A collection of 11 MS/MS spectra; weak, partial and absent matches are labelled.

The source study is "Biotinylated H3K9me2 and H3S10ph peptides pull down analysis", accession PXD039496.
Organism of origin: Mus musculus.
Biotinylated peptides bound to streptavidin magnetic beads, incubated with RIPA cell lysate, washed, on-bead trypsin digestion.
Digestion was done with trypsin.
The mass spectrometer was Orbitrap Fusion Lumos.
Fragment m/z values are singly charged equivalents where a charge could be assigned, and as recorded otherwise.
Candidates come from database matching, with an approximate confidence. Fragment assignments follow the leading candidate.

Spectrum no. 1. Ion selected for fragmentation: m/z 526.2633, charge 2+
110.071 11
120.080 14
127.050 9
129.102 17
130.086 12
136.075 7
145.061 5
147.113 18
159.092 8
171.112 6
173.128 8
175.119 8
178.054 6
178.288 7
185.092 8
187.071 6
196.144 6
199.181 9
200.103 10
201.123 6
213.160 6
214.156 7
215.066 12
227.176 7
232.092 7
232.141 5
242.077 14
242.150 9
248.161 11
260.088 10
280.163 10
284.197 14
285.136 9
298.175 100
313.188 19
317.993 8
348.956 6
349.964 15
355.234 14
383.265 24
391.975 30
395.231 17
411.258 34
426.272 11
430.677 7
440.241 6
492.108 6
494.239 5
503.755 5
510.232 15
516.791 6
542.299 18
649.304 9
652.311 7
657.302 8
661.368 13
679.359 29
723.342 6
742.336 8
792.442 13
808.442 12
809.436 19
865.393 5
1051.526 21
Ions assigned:
y1 +K	147.11
y2 +T	248.16
y3 +F	395.23
y4 +F	542.30
y5 +H	679.36
y6 +L	792.44
y7^2 +S	440.24
b2 +[Carbamidomethyl]-DS	260.09
b4 +LH	510.23
b5 +F	657.30
y1-18	129.10
y1-17	130.09
b2-18	242.08
a1	145.06
a2	232.09
parent	1051.53
immonium H	110.07
immonium F	120.08
Ranking:
#1 [Carbamidomethyl]-DSLHFFTK (90%)
Chemical formula: C49H70N12O14; Calculated mass: 1050.5134 Da; From protein: Guanine nucleotide-binding protein-like 3 (Gnl3, Q8CI11); Residues: 355-362; Order not fixed by the main ion series: none

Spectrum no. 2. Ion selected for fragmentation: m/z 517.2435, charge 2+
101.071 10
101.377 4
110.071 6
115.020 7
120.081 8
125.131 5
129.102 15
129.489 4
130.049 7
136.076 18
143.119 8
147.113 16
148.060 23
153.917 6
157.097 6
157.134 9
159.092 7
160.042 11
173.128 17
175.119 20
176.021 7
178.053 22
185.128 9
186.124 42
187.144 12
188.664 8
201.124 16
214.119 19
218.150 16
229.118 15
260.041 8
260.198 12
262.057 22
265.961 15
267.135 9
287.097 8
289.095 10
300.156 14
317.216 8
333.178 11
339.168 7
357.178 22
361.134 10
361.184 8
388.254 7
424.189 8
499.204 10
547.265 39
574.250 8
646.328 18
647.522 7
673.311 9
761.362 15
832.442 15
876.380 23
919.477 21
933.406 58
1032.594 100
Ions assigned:
y1 +R	175.12
y3 +GE	361.18
y4 +W	547.27
y5 +V	646.33
y6 +D	761.36
y7 +D	876.38
y8 +G	933.41
b2 +VG	157.10
a2	129.10
immonium W	159.09
Ranking:
#1 VGDDVWGER via the M+1 peak (99%)
Chemical formula: C44H65N13O16; Calculated mass: 1031.4672 Da; From protein: Coiled-coil domain containing 71 like (Ccdc71l, E9Q4T4); Residues: 179-187; Order not fixed by the main ion series: G7-E8

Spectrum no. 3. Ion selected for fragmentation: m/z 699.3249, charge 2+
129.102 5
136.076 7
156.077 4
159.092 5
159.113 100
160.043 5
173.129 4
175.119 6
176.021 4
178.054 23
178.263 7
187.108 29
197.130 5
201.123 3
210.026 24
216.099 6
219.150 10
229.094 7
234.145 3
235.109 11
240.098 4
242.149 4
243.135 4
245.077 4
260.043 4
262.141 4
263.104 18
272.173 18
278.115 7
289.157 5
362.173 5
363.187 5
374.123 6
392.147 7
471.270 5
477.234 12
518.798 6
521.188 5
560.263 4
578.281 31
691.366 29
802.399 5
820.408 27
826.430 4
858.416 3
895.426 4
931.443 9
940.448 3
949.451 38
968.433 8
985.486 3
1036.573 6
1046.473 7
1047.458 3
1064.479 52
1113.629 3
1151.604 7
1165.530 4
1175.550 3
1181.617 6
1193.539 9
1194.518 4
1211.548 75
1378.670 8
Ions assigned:
y2 +S[Formyl]K	262.14
y3 +T	363.19
y4 +N	477.23
y5 +T	578.28
y6 +L	691.37
y7 +E	820.41
y8 +E	949.45
y9 +D	1064.48
y10 +F	1211.55
b2 +SV	187.11
y1-18	129.10
y7-18	802.40
y8-18	931.44
y9-18	1046.47
y9-17	1047.46
y10-18	1193.54
y10-17	1194.52
a2	159.11
internal-TN	216.10
internal-FD-28	235.11
internal-EL	243.14
internal-DE	245.08
internal-FD	263.10
internal-VFD	362.17
internal-DEE	374.12
internal-FDE	392.15
internal-FDEE	521.19
Ranking:
#1 SVFDEELTNTS[Formyl]K (55%)
#2 SVFDEELTNT[Formyl]SK (35%)
These differ only in where the modification sits.
From protein: Probable ATP-dependent RNA helicase DDX27 (Ddx27, Q921N6); Residues: 711-722

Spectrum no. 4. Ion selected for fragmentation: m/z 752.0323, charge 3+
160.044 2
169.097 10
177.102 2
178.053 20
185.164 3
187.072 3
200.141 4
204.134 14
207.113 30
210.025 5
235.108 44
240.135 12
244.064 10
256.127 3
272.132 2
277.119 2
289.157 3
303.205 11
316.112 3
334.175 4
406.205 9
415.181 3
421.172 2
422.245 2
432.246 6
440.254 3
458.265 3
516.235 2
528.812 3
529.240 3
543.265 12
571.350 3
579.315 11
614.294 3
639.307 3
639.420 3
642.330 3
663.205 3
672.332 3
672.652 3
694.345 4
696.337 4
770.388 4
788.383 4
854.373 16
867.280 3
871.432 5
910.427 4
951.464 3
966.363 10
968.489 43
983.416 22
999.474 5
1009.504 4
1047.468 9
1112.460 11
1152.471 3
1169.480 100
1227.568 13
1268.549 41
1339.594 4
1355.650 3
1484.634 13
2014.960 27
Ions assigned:
y4	406.21
y5 +H	543.27
y5^2	272.13
y7 +NL	770.39
y8 +T	871.43
y9 +P	968.49
y12 +GSD	1227.57
y12^2	614.29
y13 +Q	1355.65
y20	2014.96
b2 +PA	169.10
b3 +A	240.14
b7	642.33
y9-17	951.46
y20-17^2	999.47
b11-18	1009.50
internal-PGT	256.13
Ranking:
#1 PAAPGTFGSLQGSDPTNLHGSSR (90%)
Chemical formula: C95H148N30O34; Calculated mass: 2253.0774 Da; From protein: Chromatin remodeling regulator CECR2 (Cecr2, E9Q2Z1); Residues: 630-652; Order not fixed by the main ion series: P1-A2, P4-F7, G8-L10, G12-D14, N17-L18, G20-R23

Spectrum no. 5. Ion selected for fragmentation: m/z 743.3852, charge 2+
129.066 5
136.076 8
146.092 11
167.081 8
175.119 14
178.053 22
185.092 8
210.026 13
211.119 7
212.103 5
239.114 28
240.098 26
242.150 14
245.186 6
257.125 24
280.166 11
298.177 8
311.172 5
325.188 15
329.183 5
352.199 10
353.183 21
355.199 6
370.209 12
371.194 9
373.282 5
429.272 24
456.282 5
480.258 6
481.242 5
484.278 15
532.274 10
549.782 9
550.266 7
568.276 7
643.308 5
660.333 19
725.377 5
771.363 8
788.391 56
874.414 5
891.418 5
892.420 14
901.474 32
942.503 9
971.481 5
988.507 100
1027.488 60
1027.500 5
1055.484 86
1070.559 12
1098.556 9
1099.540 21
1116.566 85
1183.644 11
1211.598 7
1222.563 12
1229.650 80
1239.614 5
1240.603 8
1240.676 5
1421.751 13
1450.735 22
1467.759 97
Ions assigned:
y1 +R	175.12
y4 +S[Formyl]IE	532.27
y5 +Q	660.33
y6 +Q	788.39
y7 +I	901.47
y8 +S	988.51
y9 +Q	1116.57
y10 +I	1229.65
b2 +QQ	257.13
b3 +I	370.21
y5-17	643.31
y6-17	771.36
y8-17	971.48
y9-18	1098.56
y9-17	1099.54
y9-18^2	549.78
b2-18	239.11
b2-17	240.10
b3-18	352.20
b3-17	353.18
b4-18	480.26
b4-17	481.24
b5-17	568.28
internal-QI	242.15
internal-IQS-18	311.17
internal-IQS	329.18
Ranking:
#1 QQIQSIQQS[Formyl]IER (85%)
Chemical formula: C61H104N20O23; Calculated mass: 1484.7583 Da; From protein: NHP2-like protein 1 (Snu13, Q9D0T1); Residues: 114-125; Order not fixed by the main ion series: S9-E11

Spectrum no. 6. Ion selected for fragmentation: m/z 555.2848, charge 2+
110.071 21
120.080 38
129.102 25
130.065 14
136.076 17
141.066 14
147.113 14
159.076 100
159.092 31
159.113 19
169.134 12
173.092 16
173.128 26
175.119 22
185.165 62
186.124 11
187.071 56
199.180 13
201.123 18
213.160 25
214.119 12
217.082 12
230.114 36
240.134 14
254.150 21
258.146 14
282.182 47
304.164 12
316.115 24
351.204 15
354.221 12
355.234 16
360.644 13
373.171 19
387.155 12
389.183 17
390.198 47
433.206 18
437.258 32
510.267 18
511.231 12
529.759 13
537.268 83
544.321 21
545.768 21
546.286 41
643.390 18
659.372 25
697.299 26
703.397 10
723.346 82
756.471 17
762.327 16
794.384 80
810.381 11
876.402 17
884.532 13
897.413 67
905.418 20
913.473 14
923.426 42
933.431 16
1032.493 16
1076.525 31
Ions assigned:
y1 +K	147.11
y3 +FG	351.20
y4 +C[Carbamidomethyl]	511.23
y6 +GT[Formyl]	697.30
y7 +L	810.38
y8 +S	897.41
b2 +LV	213.16
y1-18	129.10
y2-18	186.12
b3-18	282.18
a2	185.17
parent-18^2	546.29
internal-SLG-18	240.13
internal-SLG	258.15
immonium F	120.08
Ranking:
#1 LVSLGT[Formyl]C[Carbamidomethyl]FGK (90%)
Chemical formula: C49H80N12O15S; Calculated mass: 1108.5587 Da; From protein: 60S ribosome subunit biogenesis protein NIP7 homolog (Nip7, Q9CXK8); Residues: 63-72; Order not fixed by the main ion series: L1-V2, G5-T6, F8-G9

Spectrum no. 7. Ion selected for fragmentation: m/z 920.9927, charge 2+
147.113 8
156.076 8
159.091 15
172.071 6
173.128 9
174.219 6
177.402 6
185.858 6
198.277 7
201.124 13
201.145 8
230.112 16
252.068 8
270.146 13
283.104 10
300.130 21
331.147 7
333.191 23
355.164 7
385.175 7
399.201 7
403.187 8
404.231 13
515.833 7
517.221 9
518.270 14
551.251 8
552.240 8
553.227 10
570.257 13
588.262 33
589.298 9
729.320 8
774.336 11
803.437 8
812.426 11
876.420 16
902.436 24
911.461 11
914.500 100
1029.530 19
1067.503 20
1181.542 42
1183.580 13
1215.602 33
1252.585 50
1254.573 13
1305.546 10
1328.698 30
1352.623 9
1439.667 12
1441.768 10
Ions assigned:
y9	914.50
y10 +D	1029.53
y11 +W	1215.60
y12 +L	1328.70
y13 +L	1441.77
b2 +NG	172.07
b3 +Q	300.13
b4 +V	399.20
b3-17	283.10
immonium W	159.09
Ranking:
#1 NGQVLLWDPSTGLQVGR via the M+1 peak (90%)
Chemical formula: C81H130N24O25; Calculated mass: 1838.9639 Da; From protein: Notchless protein homolog 1 (Nle1, Q8VEJ4); Residues: 177-193; Order not fixed by the main ion series: N1-G2, P9-R17

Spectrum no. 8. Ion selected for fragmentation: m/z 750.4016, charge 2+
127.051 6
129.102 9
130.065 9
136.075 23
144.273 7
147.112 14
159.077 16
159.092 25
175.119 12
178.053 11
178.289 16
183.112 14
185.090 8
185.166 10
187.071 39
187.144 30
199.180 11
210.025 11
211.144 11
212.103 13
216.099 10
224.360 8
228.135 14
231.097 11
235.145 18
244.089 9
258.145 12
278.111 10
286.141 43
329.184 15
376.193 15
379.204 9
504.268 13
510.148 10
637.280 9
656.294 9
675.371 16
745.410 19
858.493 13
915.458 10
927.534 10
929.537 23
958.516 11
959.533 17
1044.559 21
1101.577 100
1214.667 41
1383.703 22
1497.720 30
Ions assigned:
y1 +K	147.11
y4 +DT[Formyl]L	504.27
y6 +QL	745.41
y7 +L	858.49
y8 +A	929.54
y9 +D	1044.56
y10 +G	1101.58
y11 +L	1214.67
b2 +GE	187.07
b3 +V	286.14
y1-18	129.10
a2	159.08
a3	258.15
Ranking:
#1 GEVLGDALQLDT[Formyl]LK (85%)
Chemical formula: C65H110N16O24; Calculated mass: 1498.7879 Da; From protein: Nuclear mitotic apparatus protein 1 (Numa1, E9Q7G0); Residues: 404-417; Order not fixed by the main ion series: G1-E2, Q9-L10, D11-L13

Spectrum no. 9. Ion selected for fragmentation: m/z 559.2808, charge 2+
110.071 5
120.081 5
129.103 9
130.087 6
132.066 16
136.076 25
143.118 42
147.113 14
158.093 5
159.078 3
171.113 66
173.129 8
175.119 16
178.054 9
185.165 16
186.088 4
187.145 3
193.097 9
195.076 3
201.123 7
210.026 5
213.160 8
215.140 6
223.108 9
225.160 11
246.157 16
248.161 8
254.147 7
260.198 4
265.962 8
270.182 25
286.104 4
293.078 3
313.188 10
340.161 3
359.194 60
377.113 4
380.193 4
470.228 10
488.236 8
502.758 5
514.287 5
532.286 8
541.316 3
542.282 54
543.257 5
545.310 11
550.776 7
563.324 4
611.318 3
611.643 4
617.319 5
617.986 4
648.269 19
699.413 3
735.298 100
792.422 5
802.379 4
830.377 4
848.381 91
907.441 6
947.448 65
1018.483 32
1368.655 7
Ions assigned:
y1 +K	147.11
y3 +PS[Formyl]	359.19
y4 +E	488.24
y5 +C[Carbamidomethyl]	648.27
y6 +S	735.30
y7 +L	848.38
y8 +V	947.45
y9 +A	1018.48
b2 +VA	171.11
b3 +V	270.18
y1-18	129.10
y1-17	130.09
y4-18	470.23
y7-18	830.38
a2	143.12
parent-17^2	550.78
internal-LS-28	173.13
internal-VL-28	185.17
internal-LS	201.12
internal-VL	213.16
internal-SC[Carbamidomethyl]E	377.11
Ranking:
#1 VAVLSC[Carbamidomethyl]EPS[Formyl]K (90%)
Chemical formula: C47H80N12O17S; Calculated mass: 1116.5485 Da; From protein: Protein RRP5 homolog (Pdcd11, Q6NS46); Residues: 594-603; Order not fixed by the main ion series: P8-S9

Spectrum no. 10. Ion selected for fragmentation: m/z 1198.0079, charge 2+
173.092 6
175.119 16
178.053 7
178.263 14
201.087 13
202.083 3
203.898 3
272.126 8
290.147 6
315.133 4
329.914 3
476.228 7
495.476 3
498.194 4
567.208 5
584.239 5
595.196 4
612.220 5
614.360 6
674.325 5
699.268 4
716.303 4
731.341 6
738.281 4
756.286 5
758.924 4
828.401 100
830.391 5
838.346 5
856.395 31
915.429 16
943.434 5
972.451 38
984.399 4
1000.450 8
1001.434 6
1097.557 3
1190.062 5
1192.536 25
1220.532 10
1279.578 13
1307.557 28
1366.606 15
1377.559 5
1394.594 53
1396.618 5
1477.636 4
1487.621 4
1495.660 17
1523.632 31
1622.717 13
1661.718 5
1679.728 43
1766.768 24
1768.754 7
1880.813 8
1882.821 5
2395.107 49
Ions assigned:
y1 +R	175.12
y2 +D	290.15
y3 +W	476.23
y5 +PT	674.33
y6 +G	731.34
y7 +P	828.40
y8 +S	915.43
y9 +G	972.45
y11 +GY	1192.54
y12 +S[Formyl]	1307.56
y13 +S	1394.59
y14 +E	1523.63
y15 +V	1622.72
y16 +G	1679.73
y17 +S	1766.77
y18 +N	1880.81
b2 +AE	201.09
b3 +A	272.13
b10	1001.43
y13-17	1377.56
y16-18	1661.72
b6-17	612.22
b7-17	699.27
b8-17	756.29
b10-17	984.40
a2	173.09
internal-NS	202.08
Ranking:
#1 AEAENNSGVESS[Formyl]GYGSPGPTWDR (45%)
#2 AEAENNSGVES[Formyl]SGYGSPGPTWDR (40%)
These differ only in where the modification sits.

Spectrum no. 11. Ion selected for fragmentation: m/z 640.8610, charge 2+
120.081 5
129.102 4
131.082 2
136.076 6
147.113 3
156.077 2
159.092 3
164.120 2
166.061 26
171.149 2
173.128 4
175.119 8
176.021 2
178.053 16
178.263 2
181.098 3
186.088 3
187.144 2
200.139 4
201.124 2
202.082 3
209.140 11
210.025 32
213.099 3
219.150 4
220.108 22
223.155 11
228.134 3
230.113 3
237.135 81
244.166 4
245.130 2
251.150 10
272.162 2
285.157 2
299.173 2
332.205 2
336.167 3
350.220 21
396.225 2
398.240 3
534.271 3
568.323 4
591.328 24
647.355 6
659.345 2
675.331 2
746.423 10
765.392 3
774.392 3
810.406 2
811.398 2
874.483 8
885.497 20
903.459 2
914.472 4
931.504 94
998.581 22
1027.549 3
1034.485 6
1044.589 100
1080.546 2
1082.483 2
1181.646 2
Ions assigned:
y1 +R	175.12
y4 +MS[Formyl]I	534.27
y5 +I	647.36
y6 +V	746.42
y7 +Q	874.48
y8 +G	931.50
y9 +I	1044.59
y10 +H	1181.65
y10^2	591.33
b2 +VH	237.14
b3 +I	350.22
y8-17	914.47
b3-18	332.21
a2	209.14
internal-GQ	186.09
internal-QV-28	200.14
internal-HI-28	223.16
internal-QV	228.13
internal-IM	245.13
internal-HI	251.15
internal-GQV	285.16
internal-IGQ	299.17
internal-IGQV	398.24
Ranking:
#1 VHIGQVIMS[Formyl]IR (75%)